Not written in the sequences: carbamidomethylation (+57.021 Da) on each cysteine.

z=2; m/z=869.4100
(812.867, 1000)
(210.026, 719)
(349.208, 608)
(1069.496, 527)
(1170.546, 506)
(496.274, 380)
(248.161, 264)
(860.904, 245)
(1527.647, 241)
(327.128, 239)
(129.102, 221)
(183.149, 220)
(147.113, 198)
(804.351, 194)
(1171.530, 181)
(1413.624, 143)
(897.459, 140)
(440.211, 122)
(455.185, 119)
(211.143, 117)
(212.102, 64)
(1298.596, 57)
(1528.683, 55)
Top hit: LPNDQTGDCQLFTTK - almost certain
Modified residues: only the fixed ones; Molecular formula: C73H116N20O27S; Calculated mass: 1736.8039 Da; Precursor mass error: +0.9 ppm; Share of listed intensity explained: 85%; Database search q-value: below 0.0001; Protein match: D-amino acid dehydrogenase 2 (dadA2, Q88CB1); Location: 192-206; Organism: Pseudomonas putida; Neutral mass: 1736.805 Da; Residues the ladder does not order: G7-D8, C9-L11
Peaks accounted for:
m/z 129.102: y1-H2O
m/z 147.113: y1
m/z 183.149: a2
m/z 211.143: b2
m/z 212.102: internal PN
m/z 248.161: y2
m/z 327.128: internal PND
m/z 349.208: y3
m/z 440.211: b4
m/z 455.185: internal PNDQ
m/z 496.274: y4
m/z 804.351: y14-NH3²⁺
m/z 812.867: y14²⁺
m/z 860.904: parent-NH3²⁺
m/z 897.459: y7
m/z 1069.496: y9
m/z 1170.546: y10
m/z 1298.596: y11
m/z 1413.624: y12
m/z 1527.647: y13

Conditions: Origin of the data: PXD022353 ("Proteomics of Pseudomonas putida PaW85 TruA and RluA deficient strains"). Sampled organism(s): Pseudomonas putida KT2440. Sample details: strain: PaW85 (KT2440 isogenic); material: whole cells; genotype: wild type; medium: M9 glucose + casamino acids; time: mid-log phase. Proteolysis: trypsin. The instrument in this experiment was LTQ Orbitrap XL.